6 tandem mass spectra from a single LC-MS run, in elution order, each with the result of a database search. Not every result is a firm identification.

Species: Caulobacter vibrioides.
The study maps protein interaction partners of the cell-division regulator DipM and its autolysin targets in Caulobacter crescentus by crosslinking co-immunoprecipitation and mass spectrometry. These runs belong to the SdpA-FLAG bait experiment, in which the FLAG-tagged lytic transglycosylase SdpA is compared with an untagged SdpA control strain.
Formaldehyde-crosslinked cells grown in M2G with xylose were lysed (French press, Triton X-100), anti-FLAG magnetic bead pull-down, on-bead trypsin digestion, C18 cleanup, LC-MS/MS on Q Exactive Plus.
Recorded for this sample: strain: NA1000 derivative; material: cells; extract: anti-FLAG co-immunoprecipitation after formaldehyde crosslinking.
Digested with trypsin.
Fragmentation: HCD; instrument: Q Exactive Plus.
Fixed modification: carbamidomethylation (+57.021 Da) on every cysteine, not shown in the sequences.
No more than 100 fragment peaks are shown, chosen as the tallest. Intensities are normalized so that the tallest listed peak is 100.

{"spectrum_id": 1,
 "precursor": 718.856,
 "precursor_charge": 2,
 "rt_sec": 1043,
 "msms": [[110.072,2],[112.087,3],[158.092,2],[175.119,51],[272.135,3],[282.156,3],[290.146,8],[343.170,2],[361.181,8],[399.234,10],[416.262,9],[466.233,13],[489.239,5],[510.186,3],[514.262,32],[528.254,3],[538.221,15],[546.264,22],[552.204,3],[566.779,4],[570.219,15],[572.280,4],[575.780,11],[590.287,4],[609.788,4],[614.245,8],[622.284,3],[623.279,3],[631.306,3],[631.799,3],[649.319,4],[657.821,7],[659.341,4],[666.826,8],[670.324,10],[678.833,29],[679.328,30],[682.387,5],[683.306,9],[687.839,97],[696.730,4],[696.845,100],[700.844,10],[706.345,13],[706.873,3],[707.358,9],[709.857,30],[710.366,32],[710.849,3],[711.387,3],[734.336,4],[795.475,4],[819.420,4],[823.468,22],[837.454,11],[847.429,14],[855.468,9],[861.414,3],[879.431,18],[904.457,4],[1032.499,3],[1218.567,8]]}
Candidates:
1) LERDPVITQADR, carrying an aluminium ion in place of three protons (+23.958 Da) at an undetermined site	90%
Identified fragments:
175.119: y1
709.857: precursor-H2O++
538.221: b4
847.429: b7
706.345: a6
466.233: b8-NH3++
399.234: b3
290.146: y2
361.181: y3
489.239: y4
734.336: b6
572.280: y5-H2O
590.287: y5
631.799: b11++
112.087: R-NH3 immonium
623.279: b11-NH3++
272.135: y2-H2O
343.170: y3-H2O
158.092: y1-NH3

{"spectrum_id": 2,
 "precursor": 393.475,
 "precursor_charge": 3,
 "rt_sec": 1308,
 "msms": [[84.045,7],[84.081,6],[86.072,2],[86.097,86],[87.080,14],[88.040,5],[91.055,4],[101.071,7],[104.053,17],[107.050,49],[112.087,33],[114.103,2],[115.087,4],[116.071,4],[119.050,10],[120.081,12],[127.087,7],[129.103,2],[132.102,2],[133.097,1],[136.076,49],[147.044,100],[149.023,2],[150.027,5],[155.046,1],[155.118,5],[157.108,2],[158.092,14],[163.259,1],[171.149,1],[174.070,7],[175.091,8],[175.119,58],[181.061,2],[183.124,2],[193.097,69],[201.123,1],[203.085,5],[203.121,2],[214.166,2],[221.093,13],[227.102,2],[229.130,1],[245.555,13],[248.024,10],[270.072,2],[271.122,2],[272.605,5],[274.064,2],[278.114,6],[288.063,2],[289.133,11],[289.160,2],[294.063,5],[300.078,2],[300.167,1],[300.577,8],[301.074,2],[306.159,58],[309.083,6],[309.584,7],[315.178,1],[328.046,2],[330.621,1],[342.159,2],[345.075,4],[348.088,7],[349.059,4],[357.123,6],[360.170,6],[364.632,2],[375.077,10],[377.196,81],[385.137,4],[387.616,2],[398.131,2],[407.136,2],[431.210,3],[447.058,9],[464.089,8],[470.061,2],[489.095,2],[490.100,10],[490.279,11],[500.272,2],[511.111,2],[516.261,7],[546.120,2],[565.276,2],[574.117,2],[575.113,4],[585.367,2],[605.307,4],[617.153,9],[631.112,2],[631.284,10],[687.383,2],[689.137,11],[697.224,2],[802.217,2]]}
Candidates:
1) GYGDQDLAMR with an iron(III) ion in place of three protons (+52.911 Da); the site is not settled	90%
Identified fragments:
86.097: L/I immonium
377.196: y3
193.097: a2
175.119: y1
306.159: y2
136.076: Y immonium
112.087: R-NH3 immonium
104.053: M immonium
158.092: y1-NH3
221.093: b2
289.133: y2-NH3
490.279: y4
689.137: b6
175.091: internal-AM-CO
84.045: Q-NH3 immonium
101.071: Q immonium
360.170: y3-NH3
278.114: b3
203.085: internal-AM
88.040: D immonium
605.307: y5
157.108: y1-H2O
802.217: b7

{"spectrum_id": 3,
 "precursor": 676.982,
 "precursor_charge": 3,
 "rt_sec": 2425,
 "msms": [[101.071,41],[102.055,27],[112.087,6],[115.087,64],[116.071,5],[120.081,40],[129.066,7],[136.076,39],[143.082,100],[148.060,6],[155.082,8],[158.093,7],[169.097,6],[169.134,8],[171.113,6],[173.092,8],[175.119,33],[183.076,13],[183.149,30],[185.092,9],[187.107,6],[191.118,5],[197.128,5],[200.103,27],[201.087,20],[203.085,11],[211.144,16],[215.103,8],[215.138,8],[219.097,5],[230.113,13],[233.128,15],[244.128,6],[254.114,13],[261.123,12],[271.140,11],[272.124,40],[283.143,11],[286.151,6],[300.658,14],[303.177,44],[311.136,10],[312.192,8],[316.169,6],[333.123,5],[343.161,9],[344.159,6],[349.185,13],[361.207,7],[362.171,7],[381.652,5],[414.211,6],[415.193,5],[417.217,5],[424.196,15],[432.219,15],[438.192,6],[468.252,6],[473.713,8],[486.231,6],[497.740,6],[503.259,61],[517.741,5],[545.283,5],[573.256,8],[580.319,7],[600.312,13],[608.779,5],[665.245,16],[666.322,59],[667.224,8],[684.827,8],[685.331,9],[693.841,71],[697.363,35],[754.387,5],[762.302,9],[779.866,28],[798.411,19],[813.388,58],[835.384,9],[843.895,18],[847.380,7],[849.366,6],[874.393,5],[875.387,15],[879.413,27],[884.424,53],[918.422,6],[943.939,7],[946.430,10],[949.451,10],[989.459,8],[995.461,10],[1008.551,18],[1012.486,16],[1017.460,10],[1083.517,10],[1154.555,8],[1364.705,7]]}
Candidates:
1) AAEAQGDPIAAQAFYAEGAR plus a sodium ion in place of a proton (+21.982 Da), site not determined	90%
Identified fragments:
143.082: b2
115.087: a2
503.259: y5
666.322: y6
813.388: y7
884.424: y8
303.177: y3
101.071: Q immonium
120.081: F immonium
272.124: b3
136.076: Y immonium
175.119: y1
183.149: internal-PI-CO
779.866: y15++
200.103: internal-AQ
102.055: E immonium
879.413: y17++
201.087: internal-AE
843.895: y16++
665.245: b7
1012.486: y9
211.144: internal-PI
432.219: y4
875.387: b9
254.114: b3-H2O
183.076: internal-AE-H2O
283.143: internal-FY-CO
271.140: internal-AAQ
1017.460: b11
311.136: internal-FY
946.430: b10
995.461: y9-NH3
1083.517: y10
835.384: y16-NH3++
343.161: b4
762.302: b8
173.092: internal-AE-CO
989.459: a11
1154.555: y11
129.066: internal-GA
943.939: y18++
158.093: y1-NH3
1364.705: y13
918.422: a10
497.740: y9-H2O++
486.231: y5-NH3
244.128: a3
286.151: y3-NH3
112.087: R-NH3 immonium
414.211: y4-H2O
415.193: y4-NH3

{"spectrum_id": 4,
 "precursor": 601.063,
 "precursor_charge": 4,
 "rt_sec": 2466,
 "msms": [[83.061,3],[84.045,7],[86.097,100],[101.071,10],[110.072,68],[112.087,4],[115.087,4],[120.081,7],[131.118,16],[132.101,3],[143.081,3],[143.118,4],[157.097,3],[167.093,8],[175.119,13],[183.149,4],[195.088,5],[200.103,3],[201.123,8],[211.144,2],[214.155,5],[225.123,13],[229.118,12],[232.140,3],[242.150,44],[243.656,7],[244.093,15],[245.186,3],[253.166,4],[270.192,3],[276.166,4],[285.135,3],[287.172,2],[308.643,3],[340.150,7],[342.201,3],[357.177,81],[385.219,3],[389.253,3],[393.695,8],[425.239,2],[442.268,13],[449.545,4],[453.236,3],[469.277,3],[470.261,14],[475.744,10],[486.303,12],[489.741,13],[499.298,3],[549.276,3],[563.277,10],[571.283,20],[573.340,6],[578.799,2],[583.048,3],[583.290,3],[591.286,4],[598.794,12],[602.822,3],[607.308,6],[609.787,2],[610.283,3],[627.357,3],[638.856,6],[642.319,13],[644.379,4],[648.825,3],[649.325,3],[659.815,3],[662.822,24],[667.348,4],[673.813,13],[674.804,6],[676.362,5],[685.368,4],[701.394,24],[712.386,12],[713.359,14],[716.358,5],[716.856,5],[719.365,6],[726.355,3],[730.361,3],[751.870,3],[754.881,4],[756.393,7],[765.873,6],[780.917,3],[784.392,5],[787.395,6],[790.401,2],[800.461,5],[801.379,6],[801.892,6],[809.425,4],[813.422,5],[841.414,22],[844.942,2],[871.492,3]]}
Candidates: unknown

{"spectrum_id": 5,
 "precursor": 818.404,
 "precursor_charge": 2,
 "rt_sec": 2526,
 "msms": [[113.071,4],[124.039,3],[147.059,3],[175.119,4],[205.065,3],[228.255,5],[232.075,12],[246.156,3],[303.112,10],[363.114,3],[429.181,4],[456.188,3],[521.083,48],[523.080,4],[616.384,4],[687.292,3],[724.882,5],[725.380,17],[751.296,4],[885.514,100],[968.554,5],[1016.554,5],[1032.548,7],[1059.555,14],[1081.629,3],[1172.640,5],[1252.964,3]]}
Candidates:
1) (carb)-GMMQLM(ox)PATASLVAR	80%
Identified fragments:
885.514: y9
232.075: b2
1032.548: y10
968.554: y10-CH4SO
751.296: b6
175.119: y1
616.384: y6
363.114: b3
1081.629: y11-CH4SO
687.292: b6-CH4SO
246.156: y2

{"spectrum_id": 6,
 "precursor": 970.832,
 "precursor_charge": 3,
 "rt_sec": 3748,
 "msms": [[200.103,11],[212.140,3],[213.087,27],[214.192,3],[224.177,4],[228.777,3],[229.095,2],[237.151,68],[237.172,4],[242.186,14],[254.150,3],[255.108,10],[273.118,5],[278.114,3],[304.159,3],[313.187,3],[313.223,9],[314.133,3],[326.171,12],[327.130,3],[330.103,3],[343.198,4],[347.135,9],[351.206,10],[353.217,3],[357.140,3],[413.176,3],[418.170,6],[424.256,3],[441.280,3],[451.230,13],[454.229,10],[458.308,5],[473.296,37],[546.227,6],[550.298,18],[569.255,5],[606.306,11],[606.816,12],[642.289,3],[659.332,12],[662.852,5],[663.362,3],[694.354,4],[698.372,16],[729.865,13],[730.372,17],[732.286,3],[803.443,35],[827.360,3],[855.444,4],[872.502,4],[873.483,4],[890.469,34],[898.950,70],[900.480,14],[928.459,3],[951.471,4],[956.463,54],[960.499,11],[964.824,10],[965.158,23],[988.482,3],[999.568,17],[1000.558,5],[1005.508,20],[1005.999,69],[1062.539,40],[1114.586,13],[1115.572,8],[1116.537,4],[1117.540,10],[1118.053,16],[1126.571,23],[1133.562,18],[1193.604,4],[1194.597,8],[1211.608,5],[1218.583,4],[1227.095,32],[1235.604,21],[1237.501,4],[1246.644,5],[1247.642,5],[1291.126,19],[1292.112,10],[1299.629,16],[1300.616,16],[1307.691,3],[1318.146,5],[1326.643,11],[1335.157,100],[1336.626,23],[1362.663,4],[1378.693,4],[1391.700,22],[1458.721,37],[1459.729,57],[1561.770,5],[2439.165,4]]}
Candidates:
1) KIAQW(diox)QLVDSNAEALSFFELDAARR	90%
Identified fragments:
1335.157: y23++
898.950: y16++
1005.999: y18++
237.151: y4++
956.463: y17++
1062.539: y19++
473.296: y4
1227.095: y21-NH3++
1126.571: y20++
965.158: precursor-NH3+++
1391.700: y24++
1235.604: y21++
1291.126: y22-NH3++
999.568: b8
698.372: y12++
1299.629: y22++
1118.053: y20-NH3++
242.186: b2
900.480: b7
1114.586: b9
960.499: y8-NH3
606.306: y10++
200.103: internal-AQ
1326.643: y23-NH3++
351.206: y6++
964.824: precursor-H2O+++
255.108: internal-SNA-H2O
313.223: b3
347.135: internal-QW(diox)
1194.597: y10-NH3
546.227: internal-AQW(diox)Q
418.170: internal-AQW(diox)
273.118: internal-SNA
662.852: y11++
1211.608: y10
1378.693: y12-NH3
872.502: a7
855.444: y15++
1193.604: y10-H2O
224.177: b2-H2O
1307.691: y11-NH3
212.140: b4-H2O++
313.187: internal-IAQ
424.256: b4-NH3
441.280: b4
214.192: a2